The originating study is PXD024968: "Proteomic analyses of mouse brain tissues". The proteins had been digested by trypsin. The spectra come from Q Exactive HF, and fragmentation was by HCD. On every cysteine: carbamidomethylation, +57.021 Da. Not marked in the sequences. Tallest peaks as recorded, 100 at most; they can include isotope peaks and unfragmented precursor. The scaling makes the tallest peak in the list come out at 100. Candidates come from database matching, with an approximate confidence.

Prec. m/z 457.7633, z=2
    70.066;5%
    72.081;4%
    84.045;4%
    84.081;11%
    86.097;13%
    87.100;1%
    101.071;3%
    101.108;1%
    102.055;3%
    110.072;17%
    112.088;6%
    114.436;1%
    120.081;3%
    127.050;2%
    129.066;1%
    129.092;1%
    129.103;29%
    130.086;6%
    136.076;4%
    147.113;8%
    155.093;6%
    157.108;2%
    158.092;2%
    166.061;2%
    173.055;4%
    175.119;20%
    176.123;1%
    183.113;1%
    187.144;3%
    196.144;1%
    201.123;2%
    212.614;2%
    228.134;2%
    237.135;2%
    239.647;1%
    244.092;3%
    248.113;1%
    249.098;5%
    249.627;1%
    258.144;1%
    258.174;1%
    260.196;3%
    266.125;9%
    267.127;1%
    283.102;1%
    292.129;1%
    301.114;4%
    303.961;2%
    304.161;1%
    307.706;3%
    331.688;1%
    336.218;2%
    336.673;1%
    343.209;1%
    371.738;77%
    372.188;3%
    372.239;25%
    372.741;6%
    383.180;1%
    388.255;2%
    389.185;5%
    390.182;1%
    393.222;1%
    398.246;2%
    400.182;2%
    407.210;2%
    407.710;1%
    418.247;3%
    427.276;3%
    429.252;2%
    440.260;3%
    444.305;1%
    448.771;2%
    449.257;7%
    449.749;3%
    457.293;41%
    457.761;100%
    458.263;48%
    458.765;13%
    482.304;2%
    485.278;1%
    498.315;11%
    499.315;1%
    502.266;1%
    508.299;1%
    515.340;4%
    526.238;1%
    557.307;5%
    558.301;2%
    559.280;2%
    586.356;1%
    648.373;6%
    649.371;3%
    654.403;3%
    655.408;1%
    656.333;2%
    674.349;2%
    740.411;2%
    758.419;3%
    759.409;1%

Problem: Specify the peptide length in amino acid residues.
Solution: Residues: 9.

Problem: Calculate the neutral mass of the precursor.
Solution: Applying (m/z − 1.00728) × 2 yields 913.512 Da.

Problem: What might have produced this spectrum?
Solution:
1. GDAGVALRR, 99%

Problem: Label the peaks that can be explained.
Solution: 457.761: precursor^2; 371.738: y7^2; 458.263: precursor^2+i; 372.239: y7^2+i; 175.119: y1; 86.097: L/I immonium; 458.765: precursor^2+2i; 498.315: y4-NH3; 449.257: precursor-NH3^2; 372.741: y7^2+2i; 112.088: R-NH3 immonium; 301.114: b4; 72.081: V immonium; 515.340: y4; 173.055: b2; 654.403: y6-NH3; 101.071: internal AG-CO; 244.092: b3; 427.276: y3-NH3; 372.188: a5; 307.706: y5^2; 228.134: internal AGV; 336.218: y6^2; 740.411: b8; 157.108: y1-H2O; 429.252: y8^2; 400.182: b5; 158.092: y1-NH3; 258.174: y4^2; 283.102: b4-H2O; 655.408: y6-NH3+i; 444.305: y3; 87.100: L/I immonium+i; 129.066: internal AG; 176.123: y1+i; 499.315: y4-NH3+i

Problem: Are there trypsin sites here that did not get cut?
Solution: The enzyme failed to cut after R8, giving a count of 1.

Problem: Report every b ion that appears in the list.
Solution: b2, b3, b4, b5 and b8.